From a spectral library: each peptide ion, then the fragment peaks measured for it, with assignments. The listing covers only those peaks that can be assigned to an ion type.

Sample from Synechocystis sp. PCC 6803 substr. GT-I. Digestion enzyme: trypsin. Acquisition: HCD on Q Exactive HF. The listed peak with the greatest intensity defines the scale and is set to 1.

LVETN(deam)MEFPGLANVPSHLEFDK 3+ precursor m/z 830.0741
peak 185.092 0.035 = PS internal
peak 185.165 0.836 = a2
peak 186.087 0.031 = AN internal
peak 201.124 0.044 = VE-CO internal
peak 213.160 0.473 = b2
peak 217.082 0.035 = TN(deam) internal
peak 219.080 0.030 = N(deam)M-CO internal
peak 229.118 0.068 = VE internal
peak 247.075 0.052 = N(deam)M internal
peak 261.090 0.096 = ME internal
peak 262.140 0.042 = y2
peak 263.103 0.027 = FD internal
peak 268.166 0.075 = PGL internal
peak 328.113 0.072 = ETN(deam)-H2O internal
peak 339.202 0.093 = PGLA internal
peak 342.202 0.105 = b3
peak 346.124 0.092 = ETN(deam) internal
peak 348.122 0.031 = TN(deam)M internal
peak 376.117 0.097 = N(deam)ME internal
peak 408.158 0.036 = MEF internal
peak 409.209 0.074 = y3
peak 435.235 0.028 = PSHL internal
peak 443.250 0.028 = b4
peak 453.245 0.105 = PGLAN internal
peak 477.163 0.094 = ETN(deam)M internal
peak 486.743 0.093 = y8++
peak 538.251 0.074 = y4
peak 540.264 0.028 = b5-H2O
peak 552.314 0.129 = PGLANV internal
peak 558.279 0.042 = b5
peak 564.278 0.052 = PSHLE internal
peak 651.337 0.065 = y5
peak 711.345 0.037 = PSHLEF internal
peak 753.887 0.047 = y14-NH3++
peak 762.396 0.638 = y14++
peak 788.393 0.070 = y6
peak 800.350 0.028 = b7-H2O
peak 835.930 0.291 = y15++
peak 875.427 0.042 = y7
peak 947.421 0.030 = b8-H2O
peak 954.470 0.047 = y8-H2O
peak 965.430 0.034 = b8
peak 965.974 0.045 = y17++
peak 972.478 1.000 = y8
peak 1071.545 0.105 = y9
peak 1074.010 0.044 = y19++
peak 1101.490 0.033 = b10-H2O
peak 1119.504 0.035 = b10
peak 1129.524 0.030 = y20-H2O++
peak 1138.532 0.079 = y20++
peak 1185.589 0.211 = y10
peak 1256.624 0.241 = y11
peak 1369.710 0.042 = y12
peak 1426.733 0.097 = y13
peak 1505.768 0.035 = y14-H2O
peak 1506.765 0.043 = y14-NH3
peak 1523.786 0.594 = y14
peak 1670.863 0.053 = y15
Est. probability: 0.99

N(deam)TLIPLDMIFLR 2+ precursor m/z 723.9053
peak 120.081 0.013 = immonium F
peak 175.119 0.042 = y1
peak 183.149 0.015 = IP-CO internal
peak 189.087 0.017 = a2
peak 199.072 0.053 = b2-H2O
peak 211.144 0.016 = IP internal
peak 217.082 0.108 = b2
peak 302.171 0.037 = a3
peak 312.155 0.423 = b3-H2O
peak 326.171 0.039 = PLD internal
peak 330.166 0.310 = b3
peak 415.255 0.060 = a4
peak 443.250 0.040 = b4
peak 457.211 0.010 = PLDM internal
peak 502.784 0.059 = y8++
peak 679.396 0.113 = y5
peak 717.367 0.011 = PLDMIF internal
peak 794.423 0.043 = y6
peak 907.503 0.015 = y7
peak 1004.560 1.000 = y8
peak 1117.646 0.018 = y9
peak 1118.648 0.021 = y9 iso1
Est. probability: 0.98